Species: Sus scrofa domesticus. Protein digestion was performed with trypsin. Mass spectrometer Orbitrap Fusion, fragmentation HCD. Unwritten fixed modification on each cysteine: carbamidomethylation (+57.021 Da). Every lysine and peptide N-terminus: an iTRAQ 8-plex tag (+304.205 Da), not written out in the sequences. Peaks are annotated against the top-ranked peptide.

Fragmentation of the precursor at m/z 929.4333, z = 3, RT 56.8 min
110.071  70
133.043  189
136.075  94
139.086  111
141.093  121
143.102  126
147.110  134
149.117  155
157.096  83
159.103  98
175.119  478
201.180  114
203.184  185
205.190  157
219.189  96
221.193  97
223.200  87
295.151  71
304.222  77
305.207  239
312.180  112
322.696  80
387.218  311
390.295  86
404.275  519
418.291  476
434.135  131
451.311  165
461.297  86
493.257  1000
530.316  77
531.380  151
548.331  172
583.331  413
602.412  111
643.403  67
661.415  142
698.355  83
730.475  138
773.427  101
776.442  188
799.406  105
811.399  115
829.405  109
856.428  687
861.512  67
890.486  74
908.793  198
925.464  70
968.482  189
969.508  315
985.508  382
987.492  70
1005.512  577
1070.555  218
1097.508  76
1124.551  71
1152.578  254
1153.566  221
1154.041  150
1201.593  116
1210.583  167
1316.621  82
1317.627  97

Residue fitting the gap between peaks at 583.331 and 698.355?
Observed difference: 115.024. Matching residue: aspartate (D). Residue mass: 115.027.

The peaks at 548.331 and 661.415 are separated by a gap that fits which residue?
Peak-to-peak difference 113.084; matches leucine or isoleucine (L/I), residue mass 113.084.

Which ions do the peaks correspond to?
856.428 is y8; 1005.512 is b7; 404.275 is b1; 175.119 is y1; 583.331 is y5; 969.508 is y9; 1152.578 is b8; 1070.555 is y10; 133.043 is Imm-C(cam); 776.442 is b5; 548.331 is b3; 661.415 is b4; 434.135 is int. CGTD; 1201.593 is y11; 312.180 is y2; 799.406 is y7; 1317.627 is y12 13C; 461.297 is b2; 698.355 is y6; 1316.621 is y12; 530.316 is b3-18; 890.486 is b6; 295.151 is y2-17; 110.071 is Imm-H; 987.492 is b7-18; 643.403 is b4-18

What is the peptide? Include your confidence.
VGSIDNDFCGTDMTIGTDSALHR [secure, 99%]

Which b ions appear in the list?
b1, b2, b3, b4, b5, b6, b7 and b8.

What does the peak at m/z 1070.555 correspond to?
m/z 1070.555 is y10: the last 10 residues (TIGTDSALHR), charge 1+.

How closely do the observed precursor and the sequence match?
That is an error of -6.2 ppm, since the calculated m/z is 929.4391.

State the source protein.
ATP-dependent 6-phosphofructokinase, muscle type (PFKM, Q2HYU2), residues 162 to 184; the same sequence is also encoded elsewhere (other genes: 37).